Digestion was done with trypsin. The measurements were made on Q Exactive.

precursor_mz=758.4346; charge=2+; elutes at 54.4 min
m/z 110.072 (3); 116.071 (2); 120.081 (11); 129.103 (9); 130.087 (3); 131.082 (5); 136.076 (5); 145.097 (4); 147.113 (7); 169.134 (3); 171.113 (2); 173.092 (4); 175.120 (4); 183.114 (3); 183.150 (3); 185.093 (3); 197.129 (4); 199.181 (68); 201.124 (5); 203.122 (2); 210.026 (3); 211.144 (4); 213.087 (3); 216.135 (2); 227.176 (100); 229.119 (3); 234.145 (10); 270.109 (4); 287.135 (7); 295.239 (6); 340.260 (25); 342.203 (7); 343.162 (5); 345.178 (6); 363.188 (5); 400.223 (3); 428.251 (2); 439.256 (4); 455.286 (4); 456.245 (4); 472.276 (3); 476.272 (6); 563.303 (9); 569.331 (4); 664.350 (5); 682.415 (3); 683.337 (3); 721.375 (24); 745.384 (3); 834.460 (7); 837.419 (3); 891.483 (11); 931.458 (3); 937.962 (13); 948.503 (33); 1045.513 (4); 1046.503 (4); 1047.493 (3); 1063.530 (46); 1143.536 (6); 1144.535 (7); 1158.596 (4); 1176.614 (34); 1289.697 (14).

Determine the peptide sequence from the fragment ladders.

The precursor at m/z 758.4346, charge 2+, has a neutral mass of 1514.855 Da.

y series, read from the C-terminus, beginning at water plus a proton (19.018):
y1 147.113: +128.095 = K
y2 234.145: +87.032 = S
y3 363.188: +129.043 = E
y4 476.272: +113.084 = L/I
y5 563.303: +87.031 = S
y6 664.350: +101.047 = T
y7 721.375: +57.025 = G
y8 834.460: +113.085 = L/I
y9 891.483: +57.023 = G
y10 948.503: +57.020 = G
y11 1063.530: +115.027 = D
y12 1176.614: +113.084 = L/I
y13 1289.697: +113.083 = L/I
MH+ - last y ion: 226.16 = possibly L/I + L/I

b series, N-terminal end first, starting from the mass of a proton (1.007):
b2 227.176: +226.169 = possibly L/I + L/I
b3 340.260: +113.084 = L/I
b? 682.415: +342.155 = a gap, not read here

These singly charged ions give only part of the sequence: [gap 226.169]LLDGGLGTSLESK. Leu and Ile weigh the same, so both are written L.

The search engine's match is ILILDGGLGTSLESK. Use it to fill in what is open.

226.169 = IL (calculated 226.168)
The whole peptide comes to 1514.856 Da, against 1514.855 measured.

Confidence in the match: confident
Peak annotations: y_1-H2O at 129.103, y_1-NH3 at 130.087, y_1 at 147.113, internal-GL at 171.113, internal-SL-H2O at 183.114, a_2 at 199.181, internal-SL at 201.124, y_2-H2O at 216.135, b_2 at 227.176, internal-LD at 229.119, y_2 at 234.145, b_3 at 340.260, internal-ILD at 342.203, internal-LDGG at 343.162, y_3-H2O at 345.178, y_3 at 363.188, internal-LILD at 455.286, y_4 at 476.272, y_5 at 563.303, y_6 at 664.350, b_7 at 682.415, y_7 at 721.375, y_8 at 834.460, y_9 at 891.483, y_10 at 948.503, y_11-H2O at 1045.513, y_11-NH3 at 1046.503, y_11 at 1063.530, y_12-H2O at 1158.596, y_12 at 1176.614, y_13 at 1289.697